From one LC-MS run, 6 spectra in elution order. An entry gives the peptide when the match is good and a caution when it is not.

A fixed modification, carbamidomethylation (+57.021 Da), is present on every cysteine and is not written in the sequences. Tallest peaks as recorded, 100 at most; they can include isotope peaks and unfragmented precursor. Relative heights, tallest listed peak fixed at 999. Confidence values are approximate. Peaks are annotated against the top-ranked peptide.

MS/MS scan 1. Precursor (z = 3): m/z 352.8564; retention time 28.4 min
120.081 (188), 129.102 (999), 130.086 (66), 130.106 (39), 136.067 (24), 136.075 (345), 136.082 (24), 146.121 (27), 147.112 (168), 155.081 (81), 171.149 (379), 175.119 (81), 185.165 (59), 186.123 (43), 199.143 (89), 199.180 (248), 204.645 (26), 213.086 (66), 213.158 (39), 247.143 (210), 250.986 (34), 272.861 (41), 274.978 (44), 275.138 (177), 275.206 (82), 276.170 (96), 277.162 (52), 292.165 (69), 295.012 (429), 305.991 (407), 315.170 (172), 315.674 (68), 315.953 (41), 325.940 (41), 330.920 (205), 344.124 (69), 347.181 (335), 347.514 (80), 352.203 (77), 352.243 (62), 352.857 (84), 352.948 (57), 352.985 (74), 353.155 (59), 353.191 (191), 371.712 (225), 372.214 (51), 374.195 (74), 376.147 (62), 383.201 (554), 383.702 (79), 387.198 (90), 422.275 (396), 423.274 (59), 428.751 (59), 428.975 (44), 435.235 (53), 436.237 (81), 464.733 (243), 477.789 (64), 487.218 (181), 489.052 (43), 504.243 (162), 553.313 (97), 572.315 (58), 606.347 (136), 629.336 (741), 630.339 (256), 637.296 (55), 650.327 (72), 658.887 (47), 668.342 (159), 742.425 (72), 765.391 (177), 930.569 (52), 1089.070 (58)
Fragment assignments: 120.081 imm. F, 129.102 y1-H2O, 130.086 y1-NH3, 130.106 y1-H2O 13C, 136.075 imm. Y, 147.112 y1, 275.138 b2-NH3, 275.206 y2, 277.162 y4 2+, 292.165 b2, 344.124 int PN[+0.9840]M, 347.181 parent-NH3 3+, 347.514 parent-NH3 3+ 13C, 352.857 parent 3+, 376.147 int YPN[+0.9840], 383.201 y6 2+, 383.702 y6 2+ 13C, 422.275 y3, 464.733 y7 2+, 487.218 b4-NH3, 504.243 b4, 553.313 y4, 668.342 y5, 765.391 y6
Proposed sequence: KYPN[+0.9840]MFKK
ID confidence: near certain, 99%
Runners-up: none close
Intensity explained: 45%
Backbone bonds with an ion: 7 of 7
Protein: Adenosylhomocysteinase 3 (AHCYL2, Q96HN2)
Location: 321-328
Species: Homo sapiens

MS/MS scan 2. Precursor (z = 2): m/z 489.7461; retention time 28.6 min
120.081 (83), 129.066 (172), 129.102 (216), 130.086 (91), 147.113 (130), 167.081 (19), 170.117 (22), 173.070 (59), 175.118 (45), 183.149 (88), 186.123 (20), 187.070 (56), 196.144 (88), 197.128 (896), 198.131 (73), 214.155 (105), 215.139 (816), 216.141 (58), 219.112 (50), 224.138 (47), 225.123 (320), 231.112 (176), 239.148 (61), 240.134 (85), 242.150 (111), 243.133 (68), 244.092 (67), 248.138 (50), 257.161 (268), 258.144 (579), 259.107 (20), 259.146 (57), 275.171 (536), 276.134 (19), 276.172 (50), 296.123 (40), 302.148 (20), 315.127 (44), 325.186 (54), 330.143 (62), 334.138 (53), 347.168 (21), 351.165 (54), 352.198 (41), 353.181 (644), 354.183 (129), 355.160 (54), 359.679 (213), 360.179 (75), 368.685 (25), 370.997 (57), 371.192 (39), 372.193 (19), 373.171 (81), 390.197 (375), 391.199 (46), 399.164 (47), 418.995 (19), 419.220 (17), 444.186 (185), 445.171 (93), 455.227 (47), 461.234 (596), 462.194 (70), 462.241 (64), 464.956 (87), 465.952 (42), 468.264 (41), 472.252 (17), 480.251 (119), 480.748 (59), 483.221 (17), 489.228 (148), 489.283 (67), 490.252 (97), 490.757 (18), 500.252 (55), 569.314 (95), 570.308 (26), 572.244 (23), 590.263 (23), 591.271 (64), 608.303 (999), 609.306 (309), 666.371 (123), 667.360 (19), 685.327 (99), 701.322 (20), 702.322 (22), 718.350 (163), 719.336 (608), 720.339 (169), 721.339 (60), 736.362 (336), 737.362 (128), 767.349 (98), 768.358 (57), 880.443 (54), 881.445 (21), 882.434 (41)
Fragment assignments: 120.081 imm. F, 129.102 y1-H2O, 130.086 y1-NH3, 147.113 y1, 187.070 int AD, 214.155 int IQ-CO, 215.139 a2, 216.141 a2 13C, 219.112 int FA, 225.123 b2-H2O, 242.150 int IQ, 243.133 b2, 244.092 int DQ, 248.138 int QF-CO, 257.161 y2-H2O, 258.144 y2-NH3, 259.146 y2-NH3 13C, 275.171 y2, 276.134 int QF, 276.172 y2 13C, 315.127 int ADQ, 334.138 int FAD, 347.168 int QFA, 353.181 b3-H2O, 354.183 b3-H2O 13C, 359.679 y6-H2O 2+, 360.179 y6-H2O 2+ 13C, 368.685 y6 2+, 371.192 b3, 372.193 b3 13C, 373.171 y3-NH3, 390.197 y3, 391.199 y3 13C, 461.234 y4, 462.194 int QFAD, 462.241 y4 13C, 500.252 b4-H2O, 591.271 y5-NH3, 608.303 y5, 609.306 y5 13C, 718.350 y6-H2O, 719.336 y6-NH3, 720.339 y6-NH3 13C, 721.339 y6-NH3 13C2, 736.362 y6, 737.362 y6 13C
Proposed sequence: Q[+0.9840]IQFADQK
ID confidence: likely, 80%
Runners-up: QIQFADQK selected as M+1 (long shot, 15%)
A deamidated peptide is hard to tell from a heavier isotope of the unmodified one.
Protein: Adenosylhomocysteinase 3 (AHCYL2, Q96HN2)
Location: 122-129
Species: Homo sapiens

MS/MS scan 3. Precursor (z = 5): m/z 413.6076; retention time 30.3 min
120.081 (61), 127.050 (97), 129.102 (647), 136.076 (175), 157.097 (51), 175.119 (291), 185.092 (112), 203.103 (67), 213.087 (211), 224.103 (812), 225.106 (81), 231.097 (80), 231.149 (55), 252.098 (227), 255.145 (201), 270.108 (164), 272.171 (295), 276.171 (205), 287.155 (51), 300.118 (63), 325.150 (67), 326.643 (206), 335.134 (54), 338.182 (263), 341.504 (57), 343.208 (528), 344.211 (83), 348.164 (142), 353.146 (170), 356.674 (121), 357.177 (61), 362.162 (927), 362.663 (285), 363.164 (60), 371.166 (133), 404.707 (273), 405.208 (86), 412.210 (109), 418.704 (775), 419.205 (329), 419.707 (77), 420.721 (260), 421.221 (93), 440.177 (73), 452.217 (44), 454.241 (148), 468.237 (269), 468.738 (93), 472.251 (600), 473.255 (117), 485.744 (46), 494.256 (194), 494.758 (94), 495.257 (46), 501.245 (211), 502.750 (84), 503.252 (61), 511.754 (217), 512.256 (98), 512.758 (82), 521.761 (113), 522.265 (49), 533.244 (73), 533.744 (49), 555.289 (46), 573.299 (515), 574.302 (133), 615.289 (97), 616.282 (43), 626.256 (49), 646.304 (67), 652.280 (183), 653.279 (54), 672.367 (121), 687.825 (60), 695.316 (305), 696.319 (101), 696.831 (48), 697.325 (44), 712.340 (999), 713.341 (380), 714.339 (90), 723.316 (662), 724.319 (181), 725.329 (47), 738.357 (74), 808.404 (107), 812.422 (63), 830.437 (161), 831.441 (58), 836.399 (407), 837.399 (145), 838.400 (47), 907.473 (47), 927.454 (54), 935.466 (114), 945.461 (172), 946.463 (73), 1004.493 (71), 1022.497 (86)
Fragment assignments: 157.097 int SP-CO, 175.119 y1, 185.092 int SP, 203.103 int TE-CO, 213.087 int PD, 231.097 int TE, 255.145 y2-NH3, 270.108 int PDG, 272.171 y2, 287.155 y5 2+, 300.118 int SPD, 326.643 b6 2+, 341.504 b10 3+, 343.208 y3, 344.211 y3 13C, 362.162 b7 2+, 362.663 b7 2+ 13C, 363.164 b7 2+ 13C2, 418.704 b8 2+, 419.205 b8 2+ 13C, 419.707 b8 2+ 13C2, 454.241 y4-H2O, 468.237 b9 2+, 468.738 b9 2+ 13C, 472.251 y4, 473.255 y4 13C, 502.750 b10-H2O 2+, 503.252 b10-H2O 2+ 13C, 511.754 b10 2+, 512.256 b10 2+ 13C, 512.758 b10 2+ 13C2, 521.761 y10 2+, 522.265 y10 2+ 13C, 555.289 y5-H2O, 573.299 y5, 574.302 y5 13C, 646.304 b13 2+, 652.280 b6, 653.279 b6 13C, 672.367 y6, 687.825 b14-H2O 2+, 695.316 a7, 696.319 a7 13C, 696.831 b14 2+, 697.325 a7 13C2, 723.316 b7, 724.319 b7 13C, 725.329 b7 13C2, 808.404 a8, 812.422 y8-H2O, 830.437 y8, 831.441 y8 13C, 836.399 b8, 837.399 b8 13C, 838.400 b8 13C2, 907.473 a9, 927.454 y9-H2O, 935.466 b9, 945.461 y9, 946.463 y9 13C, 1004.493 b10-H2O, 1022.497 b10
Proposed sequence: HRDGGEALVSPDGTVTEAPR
ID confidence: near certain, 99%
Runners-up: none close
Intensity explained: 62%
Backbone bonds with an ion: 14 of 19
Protein: Adenosylhomocysteinase 3 (AHCYL2, Q96HN2)
Location: 98-117
Species: Homo sapiens

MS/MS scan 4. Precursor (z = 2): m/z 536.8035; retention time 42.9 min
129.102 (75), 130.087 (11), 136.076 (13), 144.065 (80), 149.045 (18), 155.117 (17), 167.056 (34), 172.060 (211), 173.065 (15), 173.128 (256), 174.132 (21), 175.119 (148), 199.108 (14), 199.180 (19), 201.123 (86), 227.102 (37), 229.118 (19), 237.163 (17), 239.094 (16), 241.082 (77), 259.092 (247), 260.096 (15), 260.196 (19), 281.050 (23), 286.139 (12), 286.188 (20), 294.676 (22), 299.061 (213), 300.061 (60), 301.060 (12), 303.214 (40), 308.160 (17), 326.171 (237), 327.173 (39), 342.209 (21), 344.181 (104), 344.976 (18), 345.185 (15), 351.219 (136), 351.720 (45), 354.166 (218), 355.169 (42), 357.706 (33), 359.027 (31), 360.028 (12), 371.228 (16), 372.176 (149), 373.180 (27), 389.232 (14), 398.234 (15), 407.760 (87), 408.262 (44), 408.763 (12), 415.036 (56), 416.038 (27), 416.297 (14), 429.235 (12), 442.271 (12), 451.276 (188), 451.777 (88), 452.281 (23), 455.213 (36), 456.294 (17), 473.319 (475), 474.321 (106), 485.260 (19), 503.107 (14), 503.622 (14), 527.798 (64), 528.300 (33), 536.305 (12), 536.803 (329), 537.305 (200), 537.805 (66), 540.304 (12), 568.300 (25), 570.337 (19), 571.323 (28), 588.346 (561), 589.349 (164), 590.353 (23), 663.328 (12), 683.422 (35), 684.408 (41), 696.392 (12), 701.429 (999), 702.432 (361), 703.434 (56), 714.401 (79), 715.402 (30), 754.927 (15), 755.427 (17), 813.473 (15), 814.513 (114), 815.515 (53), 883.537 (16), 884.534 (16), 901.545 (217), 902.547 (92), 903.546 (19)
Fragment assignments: 144.065 a1, 172.060 b1, 173.065 b1 13C, 173.128 int SL-CO, 174.132 int SL-CO 13C, 175.119 y1, 201.123 int SL, 229.118 int ID, 237.163 y4 2+, 241.082 b2-H2O, 259.092 b2, 260.096 b2 13C, 286.139 int IDG, 286.188 y2-NH3, 294.676 y5 2+, 303.214 y2, 344.181 a3, 345.185 a3 13C, 351.219 y6 2+, 351.720 y6 2+ 13C, 354.166 b3-H2O, 355.169 b3-H2O 13C, 372.176 b3, 373.180 b3 13C, 407.760 y7 2+, 408.262 y7 2+ 13C, 408.763 y7 2+ 13C2, 416.297 y3, 429.235 int SLID, 442.271 y8-H2O 2+, 451.276 y8 2+, 451.777 y8 2+ 13C, 452.281 y8 2+ 13C2, 456.294 y4-NH3, 473.319 y4, 474.321 y4 13C, 485.260 b4, 527.798 parent-H2O 2+, 528.300 parent-H2O 2+ 13C, 536.803 parent 2+, 537.305 parent 2+ 13C, 537.805 parent 2+ 13C2, 570.337 y5-H2O, 571.323 y5-NH3, 588.346 y5, 589.349 y5 13C, 590.353 y5 13C2, 683.422 y6-H2O, 684.408 y6-NH3, 701.429 y6, 702.432 y6 13C, 703.434 y6 13C2, 814.513 y7, 815.515 y7 13C, 883.537 y8-H2O, 884.534 y8-H2O 13C, 901.545 y8, 902.547 y8 13C, 903.546 y8 13C2
Proposed sequence: [+42.0106]-ESLIDGIKR
ID confidence: toss-up, 50%
Runners-up: [+42.0106]-ESILDGLKR (toss-up, 50%)
The I/L forms fit the peaks equally well.

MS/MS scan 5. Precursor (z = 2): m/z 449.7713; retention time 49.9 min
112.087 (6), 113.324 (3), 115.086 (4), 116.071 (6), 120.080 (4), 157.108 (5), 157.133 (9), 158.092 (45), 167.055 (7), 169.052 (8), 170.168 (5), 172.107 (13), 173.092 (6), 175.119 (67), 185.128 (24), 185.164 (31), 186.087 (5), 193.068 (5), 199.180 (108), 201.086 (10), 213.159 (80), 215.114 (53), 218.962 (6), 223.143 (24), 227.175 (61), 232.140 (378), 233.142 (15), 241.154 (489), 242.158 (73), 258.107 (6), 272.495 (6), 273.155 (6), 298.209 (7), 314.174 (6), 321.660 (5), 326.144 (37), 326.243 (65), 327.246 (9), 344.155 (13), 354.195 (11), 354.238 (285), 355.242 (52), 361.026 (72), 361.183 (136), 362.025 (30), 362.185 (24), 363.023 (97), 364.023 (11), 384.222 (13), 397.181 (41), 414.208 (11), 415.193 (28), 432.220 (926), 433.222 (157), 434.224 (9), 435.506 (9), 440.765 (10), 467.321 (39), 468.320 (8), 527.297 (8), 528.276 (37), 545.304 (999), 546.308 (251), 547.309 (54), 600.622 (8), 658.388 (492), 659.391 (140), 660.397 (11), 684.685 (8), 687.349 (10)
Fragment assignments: 112.087 imm. R-NH3, 157.108 y1-H2O, 157.133 int LA-CO, 158.092 y1-NH3, 173.092 int AE-CO, 175.119 y1, 185.128 int LA, 199.180 int LL-CO, 201.086 int AE, 213.159 a2, 215.114 y2-NH3, 223.143 b2-H2O, 227.175 int LL, 232.140 y2, 233.142 y2 13C, 241.154 b2, 242.158 b2 13C, 258.107 int AEG, 273.155 y5 2+, 326.243 a3, 327.246 a3 13C, 344.155 y3-NH3, 354.238 b3, 355.242 b3 13C, 361.183 y3, 362.185 y3 13C, 414.208 y4-H2O, 415.193 y4-NH3, 432.220 y4, 433.222 y4 13C, 434.224 y4 13C2, 440.765 parent-H2O 2+, 467.321 b4, 468.320 b4 13C, 527.297 y5-H2O, 528.276 y5-NH3, 545.304 y5, 546.308 y5 13C, 547.309 y5 13C2, 658.388 y6, 659.391 y6 13C, 660.397 y6 13C2
Proposed sequence: [+42.0106]-VVLLAEGR
ID confidence: near certain, 99%
Runners-up: none close
Intensity explained: 92%
Backbone bonds with an ion: 6 of 7
Protein: S-adenosylhomocysteine hydrolase-like protein 1 (AHCYL1, O43865)
Location: 434-441
Species: Homo sapiens

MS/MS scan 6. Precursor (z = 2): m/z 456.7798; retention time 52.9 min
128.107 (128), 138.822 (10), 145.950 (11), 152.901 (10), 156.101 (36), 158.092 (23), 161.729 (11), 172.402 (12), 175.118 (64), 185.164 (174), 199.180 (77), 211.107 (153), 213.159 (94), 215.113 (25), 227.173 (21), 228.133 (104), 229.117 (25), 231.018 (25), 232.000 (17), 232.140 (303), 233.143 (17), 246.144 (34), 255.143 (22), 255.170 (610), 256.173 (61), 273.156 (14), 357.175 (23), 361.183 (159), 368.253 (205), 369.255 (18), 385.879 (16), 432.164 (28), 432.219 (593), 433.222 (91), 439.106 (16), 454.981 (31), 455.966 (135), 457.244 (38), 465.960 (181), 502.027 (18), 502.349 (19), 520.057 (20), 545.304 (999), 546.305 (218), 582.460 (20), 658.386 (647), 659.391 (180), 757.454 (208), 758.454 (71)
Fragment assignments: 128.107 a1, 156.101 b1, 158.092 y1-NH3, 175.118 y1, 185.164 int VL-CO, 213.159 int VL, 215.113 y2-NH3, 227.173 a2, 232.140 y2, 233.143 y2 13C, 255.170 b2, 256.173 b2 13C, 273.156 y5 2+, 361.183 y3, 368.253 b3, 369.255 b3 13C, 432.219 y4, 433.222 y4 13C, 545.304 y5, 546.305 y5 13C, 658.386 y6, 659.391 y6 13C, 757.454 y7, 758.454 y7 13C
Proposed sequence: [+42.0106]-IVLLAEGR
ID confidence: near certain, 99%
Runners-up: none close
Intensity explained: 82%
Backbone bonds with an ion: 7 of 7
Protein: Adenosylhomocysteinase 3 (AHCYL2, Q96HN2)
Location: 515-522
Species: Homo sapiens

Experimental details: Origin (species): Homo sapiens. Proteins were proteolysed with trypsin. Peptides were fragmented with HCD.